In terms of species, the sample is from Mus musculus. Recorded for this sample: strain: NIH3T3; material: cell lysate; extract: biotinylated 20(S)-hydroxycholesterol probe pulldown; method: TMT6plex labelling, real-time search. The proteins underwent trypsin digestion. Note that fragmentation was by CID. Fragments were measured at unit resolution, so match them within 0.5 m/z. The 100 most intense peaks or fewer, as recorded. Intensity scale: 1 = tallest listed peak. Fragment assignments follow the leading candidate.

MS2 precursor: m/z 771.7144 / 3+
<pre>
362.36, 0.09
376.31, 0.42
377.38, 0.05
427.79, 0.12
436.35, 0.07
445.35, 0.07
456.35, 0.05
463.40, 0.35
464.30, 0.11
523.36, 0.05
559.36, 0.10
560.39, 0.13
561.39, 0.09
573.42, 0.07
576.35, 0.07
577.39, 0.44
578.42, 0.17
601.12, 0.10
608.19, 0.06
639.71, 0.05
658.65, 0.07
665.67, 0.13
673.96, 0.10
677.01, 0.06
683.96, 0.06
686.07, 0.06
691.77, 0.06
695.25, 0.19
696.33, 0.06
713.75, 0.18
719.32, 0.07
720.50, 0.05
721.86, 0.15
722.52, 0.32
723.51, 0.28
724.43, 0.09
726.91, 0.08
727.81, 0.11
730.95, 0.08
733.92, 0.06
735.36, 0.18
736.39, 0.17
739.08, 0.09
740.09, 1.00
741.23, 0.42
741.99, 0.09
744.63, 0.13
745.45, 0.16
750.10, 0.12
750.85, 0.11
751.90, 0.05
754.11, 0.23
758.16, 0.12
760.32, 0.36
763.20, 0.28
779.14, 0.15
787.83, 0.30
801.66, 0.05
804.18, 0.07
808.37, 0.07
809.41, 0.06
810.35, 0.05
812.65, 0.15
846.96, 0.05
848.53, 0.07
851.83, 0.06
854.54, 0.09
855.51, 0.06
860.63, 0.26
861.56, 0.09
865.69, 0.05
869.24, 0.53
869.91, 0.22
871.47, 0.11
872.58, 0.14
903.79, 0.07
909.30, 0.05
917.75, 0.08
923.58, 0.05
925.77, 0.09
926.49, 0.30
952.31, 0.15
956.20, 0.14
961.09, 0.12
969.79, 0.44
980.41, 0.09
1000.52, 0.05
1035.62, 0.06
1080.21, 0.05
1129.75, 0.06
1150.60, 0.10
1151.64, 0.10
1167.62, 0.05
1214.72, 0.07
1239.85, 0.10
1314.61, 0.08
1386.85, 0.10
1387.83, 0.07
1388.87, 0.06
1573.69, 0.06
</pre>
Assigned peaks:
376.31 → y1 +K[TMT6plex]
463.40 → y2 +S
577.39 → y3 +N
740.09 → y4 +Y
871.47 → y5 +M
436.35 → y5++
1000.52 → y6 +E
695.25 → b6
808.37 → b7 +L
1035.62 → b9 +NL
1150.60 → b10 +D
721.86 → b12++ +YE
1573.69 → b13 +M
787.83 → b13++
869.24 → b14++ +Y
925.77 → b15++ +N
969.79 → b16++ +S
445.35 → y2-H2O
559.36 → y3-H2O
560.39 → y3-NH3
854.54 → y5-NH3
377.38 → y1 iso1
464.30 → y2 iso1
578.42 → y3 iso1
741.23 → y4 iso1
855.51 → y5-NH3 iso1
Candidates, best first:
1. LTHDVELNLDYEMYNSK[TMT6plex], probability 0.99
Modifications: a TMT 6/10/11-plex tag on K17
Precursor mass error: +0.7 ppm
Share of listed intensity explained: 41%
Bonds covered: 10 of 16
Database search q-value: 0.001
Protein's organism: Mus musculus
Observed mass: 2312.121 Da